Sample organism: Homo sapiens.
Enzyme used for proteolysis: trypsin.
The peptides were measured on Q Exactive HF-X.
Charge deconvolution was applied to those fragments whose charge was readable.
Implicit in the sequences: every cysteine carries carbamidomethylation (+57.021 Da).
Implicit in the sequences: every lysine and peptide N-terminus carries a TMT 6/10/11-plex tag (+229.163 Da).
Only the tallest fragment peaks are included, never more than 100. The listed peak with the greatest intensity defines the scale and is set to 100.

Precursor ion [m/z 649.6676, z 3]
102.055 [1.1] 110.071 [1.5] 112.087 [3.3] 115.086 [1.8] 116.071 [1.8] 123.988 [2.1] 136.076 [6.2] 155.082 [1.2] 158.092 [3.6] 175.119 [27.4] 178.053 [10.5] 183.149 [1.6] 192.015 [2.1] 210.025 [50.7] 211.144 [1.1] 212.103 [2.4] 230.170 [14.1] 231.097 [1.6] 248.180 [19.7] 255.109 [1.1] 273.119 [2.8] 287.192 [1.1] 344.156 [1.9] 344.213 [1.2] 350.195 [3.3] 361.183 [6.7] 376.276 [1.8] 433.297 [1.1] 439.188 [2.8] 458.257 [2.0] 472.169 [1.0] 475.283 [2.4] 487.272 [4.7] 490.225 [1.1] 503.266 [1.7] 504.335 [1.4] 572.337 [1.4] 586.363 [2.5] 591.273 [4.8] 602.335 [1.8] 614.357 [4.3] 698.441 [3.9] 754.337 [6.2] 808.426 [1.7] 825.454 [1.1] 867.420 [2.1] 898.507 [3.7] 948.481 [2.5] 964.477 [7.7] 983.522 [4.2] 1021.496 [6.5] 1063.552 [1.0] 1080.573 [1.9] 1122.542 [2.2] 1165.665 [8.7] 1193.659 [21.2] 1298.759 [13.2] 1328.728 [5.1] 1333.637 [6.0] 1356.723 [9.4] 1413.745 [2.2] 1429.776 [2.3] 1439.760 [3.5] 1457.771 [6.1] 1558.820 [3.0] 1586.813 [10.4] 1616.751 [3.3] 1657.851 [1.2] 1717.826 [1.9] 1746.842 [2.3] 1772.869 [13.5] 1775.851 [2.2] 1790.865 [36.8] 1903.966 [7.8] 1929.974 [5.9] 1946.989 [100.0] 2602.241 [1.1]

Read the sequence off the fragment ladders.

A precursor at m/z 649.6676 with charge 3+ means a neutral mass of 1945.981 Da.

y ions read from the C-terminal end; the starting point is water plus a proton (19.018):
y1 175.119: +156.101 = R
y 361.183: +186.064 = a mass that would fit W, or A + D, or E + G
y 490.225: +129.042 = E
y 591.273: +101.048 = T
y 754.337: +163.064 = Y
y 867.420: +113.083 = L/I
y 964.477: +97.057 = P
y 1021.496: +57.019 = G
y 1122.542: +101.046 = T
y 1333.637: +211.095 = a mass that would fit N + P
Taking the last y ion from MH+ leaves 613.35 = a gap (residues unknown)

b series, reading in from the N-terminus, initial value a proton (1.007):
b1 287.192: +286.185 = G with the terminal +229.16
b2 344.213: +57.021 = G
b3 458.257: +114.044 = N
b4 614.357: +156.100 = R
b6 825.454: +211.097 = a mass that would fit N + P
b8 983.522: +158.068 = a mass that would fit A + S, or G + T
b9 1080.573: +97.051 = P
b10 1193.659: +113.086 = L/I
b11 1356.723: +163.064 = Y
b12 1457.771: +101.048 = T
b13 1586.813: +129.042 = E
b14 1657.851: +71.038 = A
b15 1772.869: +115.018 = D
From the final b ion to the whole peptide (MH+ minus water): 156.11 = R

What the steps support is GGNR<211.097>TGPLYTEADR; they leave the rest open. Mass does not tell L from I, so L stands for either.

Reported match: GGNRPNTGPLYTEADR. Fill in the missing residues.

- PN: calculated 211.096, observed 211.097
Its calculated mass is 1945.981 Da, and the precursor gives 1945.981.

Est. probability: 99%
Fragment matches:
175.119	y1
361.183	y3
490.225	y4
591.273	y5
754.337	y6
867.420	y7
964.477	y8
1021.496	y9
1122.542	y10
1333.637	y12
287.192	b1
344.213	b2
458.257	b3
614.357	b4
825.454	b6
983.522	b8
1080.573	b9
1193.659	b10
1356.723	b11
1457.771	b12
1586.813	b13
1657.851	b14
1772.869	b15
158.092	y1-NH3
273.119	y2-NH3
344.156	y3-NH3
808.426	b6-NH3
1063.552	b9-NH3
1439.760	b12-H2O
586.363	a4
1165.665	a10
1328.728	a11
1429.776	a12
1558.820	a13
1946.989	parent
102.055	Imm-E
112.087	Imm-R-NH3
136.076	Imm-Y
230.170	cleaved tag